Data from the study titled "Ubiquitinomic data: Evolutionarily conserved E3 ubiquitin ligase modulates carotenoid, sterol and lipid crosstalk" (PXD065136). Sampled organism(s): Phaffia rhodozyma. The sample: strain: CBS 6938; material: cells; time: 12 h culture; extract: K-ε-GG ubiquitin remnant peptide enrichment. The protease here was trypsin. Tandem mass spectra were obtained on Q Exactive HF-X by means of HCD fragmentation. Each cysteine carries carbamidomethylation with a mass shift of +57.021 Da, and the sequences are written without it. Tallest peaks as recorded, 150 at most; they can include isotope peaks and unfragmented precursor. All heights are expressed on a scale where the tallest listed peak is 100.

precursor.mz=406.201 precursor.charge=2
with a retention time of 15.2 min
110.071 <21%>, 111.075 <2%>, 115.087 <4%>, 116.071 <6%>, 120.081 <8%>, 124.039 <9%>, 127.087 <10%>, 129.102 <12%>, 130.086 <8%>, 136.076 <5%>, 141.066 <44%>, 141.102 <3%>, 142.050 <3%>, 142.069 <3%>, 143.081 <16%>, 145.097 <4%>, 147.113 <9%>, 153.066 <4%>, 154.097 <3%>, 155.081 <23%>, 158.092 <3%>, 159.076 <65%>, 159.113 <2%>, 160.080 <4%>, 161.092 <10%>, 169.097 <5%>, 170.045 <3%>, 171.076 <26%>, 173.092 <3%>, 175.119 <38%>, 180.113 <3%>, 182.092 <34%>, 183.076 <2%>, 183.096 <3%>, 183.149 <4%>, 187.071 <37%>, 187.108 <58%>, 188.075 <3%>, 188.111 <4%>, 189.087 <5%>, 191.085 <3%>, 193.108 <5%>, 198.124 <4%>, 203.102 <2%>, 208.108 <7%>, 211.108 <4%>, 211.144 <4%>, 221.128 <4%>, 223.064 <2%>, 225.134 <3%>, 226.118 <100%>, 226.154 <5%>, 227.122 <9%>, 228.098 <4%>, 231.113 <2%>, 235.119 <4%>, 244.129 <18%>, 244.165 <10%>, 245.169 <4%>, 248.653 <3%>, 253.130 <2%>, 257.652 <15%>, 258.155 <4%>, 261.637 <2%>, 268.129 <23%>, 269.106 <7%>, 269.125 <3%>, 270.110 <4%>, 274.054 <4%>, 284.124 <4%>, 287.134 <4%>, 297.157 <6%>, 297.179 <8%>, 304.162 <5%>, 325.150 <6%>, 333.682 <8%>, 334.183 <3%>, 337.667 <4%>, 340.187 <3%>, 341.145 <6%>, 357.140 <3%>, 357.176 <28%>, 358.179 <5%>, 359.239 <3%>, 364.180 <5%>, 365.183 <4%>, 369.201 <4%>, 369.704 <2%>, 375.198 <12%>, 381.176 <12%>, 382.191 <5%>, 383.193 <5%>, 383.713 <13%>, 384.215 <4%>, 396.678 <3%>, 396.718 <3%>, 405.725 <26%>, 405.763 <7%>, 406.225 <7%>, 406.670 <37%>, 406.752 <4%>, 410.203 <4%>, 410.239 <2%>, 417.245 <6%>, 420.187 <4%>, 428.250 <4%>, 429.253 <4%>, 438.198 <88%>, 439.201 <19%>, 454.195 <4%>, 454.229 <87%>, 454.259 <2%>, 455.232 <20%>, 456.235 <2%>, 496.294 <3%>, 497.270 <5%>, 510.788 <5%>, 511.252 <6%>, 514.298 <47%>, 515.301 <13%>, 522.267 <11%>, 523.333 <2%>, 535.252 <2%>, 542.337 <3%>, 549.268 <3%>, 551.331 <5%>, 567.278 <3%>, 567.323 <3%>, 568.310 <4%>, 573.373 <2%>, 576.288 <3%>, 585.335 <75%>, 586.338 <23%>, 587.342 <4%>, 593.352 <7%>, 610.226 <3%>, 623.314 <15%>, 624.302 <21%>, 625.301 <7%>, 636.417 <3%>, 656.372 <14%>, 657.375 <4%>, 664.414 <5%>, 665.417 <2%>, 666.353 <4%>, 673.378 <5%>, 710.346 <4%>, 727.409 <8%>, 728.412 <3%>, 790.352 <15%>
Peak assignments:
y1+ +R 175.119
y2+ +E 304.162
y3+ +A 375.198
y4+ +F 522.267
y4++ 261.637
y5+ +T 623.314
y6+ +S 710.346
b2+ +TS 189.087
y1-NH3+ 158.092
y2-NH3+ 287.134
b2-H2O+ 171.076
a2+ 161.092
immonium F 120.081
Best match: TSTFAER
Chance of being right: 90%
Modifications: none; Bonds covered: 6 of 6; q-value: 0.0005; Protein's organism: Phaffia rhodozyma